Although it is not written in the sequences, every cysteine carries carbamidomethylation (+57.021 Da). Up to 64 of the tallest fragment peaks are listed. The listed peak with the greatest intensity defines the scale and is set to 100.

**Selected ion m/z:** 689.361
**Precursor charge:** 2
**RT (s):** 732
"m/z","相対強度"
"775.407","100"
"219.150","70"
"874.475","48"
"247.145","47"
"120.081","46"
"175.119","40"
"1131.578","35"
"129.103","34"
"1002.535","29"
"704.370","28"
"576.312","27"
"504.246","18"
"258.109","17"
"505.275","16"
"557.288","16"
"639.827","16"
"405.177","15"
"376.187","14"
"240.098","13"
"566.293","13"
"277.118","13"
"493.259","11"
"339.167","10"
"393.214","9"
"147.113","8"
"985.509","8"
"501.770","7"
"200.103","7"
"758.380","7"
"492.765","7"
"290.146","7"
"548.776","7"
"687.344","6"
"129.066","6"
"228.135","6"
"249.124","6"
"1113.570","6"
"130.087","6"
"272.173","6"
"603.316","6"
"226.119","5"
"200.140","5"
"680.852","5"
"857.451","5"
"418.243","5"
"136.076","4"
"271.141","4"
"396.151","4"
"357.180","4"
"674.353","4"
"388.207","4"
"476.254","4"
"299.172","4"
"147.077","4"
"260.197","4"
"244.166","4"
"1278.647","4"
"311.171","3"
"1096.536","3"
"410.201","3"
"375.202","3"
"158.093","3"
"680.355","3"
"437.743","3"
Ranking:
  VFQ[+0.9840]QVAQASKDR (confidence 0.99)
Chemical formula: C59H96N18O20 | Calculated mass: 1376.7048 Da | Matched intensity: 85% | Bond coverage: 11 of 11 | Protein: Plasminogen activator inhibitor 1 (SERPINE1, P05121) | Protein positions: 42-53 | Taxon: Homo sapiens | Measured neutral mass: 1376.707 Da
Annotated peaks:
120.081 → immonium F
158.093 → y1-NH3
175.119 → y1
200.103 → internal-AQ
200.140 → internal-QV-CO
219.150 → a2
228.135 → internal-QV
247.145 → b2
249.124 → internal-FQ[+0.9840]-CO
258.109 → internal-Q[+0.9840]Q
271.141 → internal-AQA
277.118 → internal-FQ[+0.9840]
290.146 → y2
299.172 → internal-QVA
357.180 → internal-Q[+0.9840]QV
376.187 → b3
388.207 → y7 2+
405.177 → internal-FQ[+0.9840]Q
418.243 → y3
437.743 → y8 2+
476.254 → a4
492.765 → y9-H2O 2+
493.259 → y9-NH3 2+
501.770 → y9 2+
504.246 → b4
505.275 → y4
557.288 → y10-H2O 2+
566.293 → y10 2+
576.312 → y5
603.316 → b5
639.827 → y11 2+
674.353 → b6
680.355 → precursor-H2O 2+
680.852 → precursor-NH3 2+
687.344 → y6-NH3
704.370 → y6
758.380 → y7-NH3
775.407 → y7
857.451 → y8-NH3
874.475 → y8
985.509 → y9-NH3
1002.535 → y9
1113.570 → y10-H2O
1131.578 → y10
1278.647 → y11

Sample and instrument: This one is from Homo sapiens. Experimental condition: strain: Panc-1; material: pancreatic ductal adenocarcinoma cells; treatment: pull-down with bait Flag-PAI-1; extract: anti-Flag immunoprecipitate. Enzymatic digestion was performed using trypsin. Instrument: Q Exactive Plus (fragmentation by HCD).